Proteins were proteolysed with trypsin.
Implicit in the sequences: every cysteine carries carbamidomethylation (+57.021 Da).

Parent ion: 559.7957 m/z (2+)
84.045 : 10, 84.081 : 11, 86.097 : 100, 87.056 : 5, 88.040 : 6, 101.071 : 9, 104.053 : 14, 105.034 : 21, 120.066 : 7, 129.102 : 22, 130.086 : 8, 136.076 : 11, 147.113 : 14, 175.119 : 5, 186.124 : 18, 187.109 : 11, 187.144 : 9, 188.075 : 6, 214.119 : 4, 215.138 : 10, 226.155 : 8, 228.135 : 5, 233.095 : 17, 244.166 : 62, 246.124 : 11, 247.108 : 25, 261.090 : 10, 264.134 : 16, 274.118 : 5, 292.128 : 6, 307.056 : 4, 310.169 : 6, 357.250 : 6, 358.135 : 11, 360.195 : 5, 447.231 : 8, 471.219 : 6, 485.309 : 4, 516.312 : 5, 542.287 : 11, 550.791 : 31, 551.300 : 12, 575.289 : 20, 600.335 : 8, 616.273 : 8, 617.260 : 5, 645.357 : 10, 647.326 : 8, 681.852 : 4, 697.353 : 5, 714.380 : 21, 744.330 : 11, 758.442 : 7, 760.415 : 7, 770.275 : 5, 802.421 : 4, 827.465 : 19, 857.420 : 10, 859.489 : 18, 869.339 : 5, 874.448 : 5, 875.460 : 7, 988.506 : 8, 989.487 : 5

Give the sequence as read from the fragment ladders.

The uncharged mass of the precursor at m/z 559.7957 (2+) is 1117.577 Da.

We read the y series from the C-terminus, starting from water plus a proton (19.018):
y1 147.113: +128.095 = K
y2 244.166: +97.053 = P
y3 357.250: +113.084 = L/I
y4 485.309: +128.059 = Q
y5 600.335: +115.026 = D
y6 714.380: +114.045 = N
y7 827.465: +113.085 = L/I
What is left from the last y ion to MH+: 291.12 = possibly Q + Y

Combined: {291.12}LNDQLPK. These steps give only the mass of each gap. Read L as L or I.

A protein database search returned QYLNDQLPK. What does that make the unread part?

291.12 = QY (calculated 291.122)
The whole peptide comes to 1117.577 Da, against 1117.577 measured.

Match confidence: near certain, 99%
Explained peaks:
y1 147.113
y2 244.166
y3 357.250
y4 485.309
y5 600.335
y6 714.380
y7 827.465
b2 292.128
y1-H2O 129.102
y1-NH3 130.086
y2-H2O 226.155
y6-NH3 697.353
b2-H2O 274.118
b5-H2O 616.273
b5-NH3 617.260
b6-H2O 744.330
b7-H2O 857.420
a1 101.071
a2 264.134
p-H2O^2 550.791
int LN 228.135
int NDQ 358.135
int LNDQ 471.219
imm Q-NH3 84.045
imm K-NH3 84.081
imm L/I 86.097
imm N 87.056
imm D 88.040
imm Y 136.076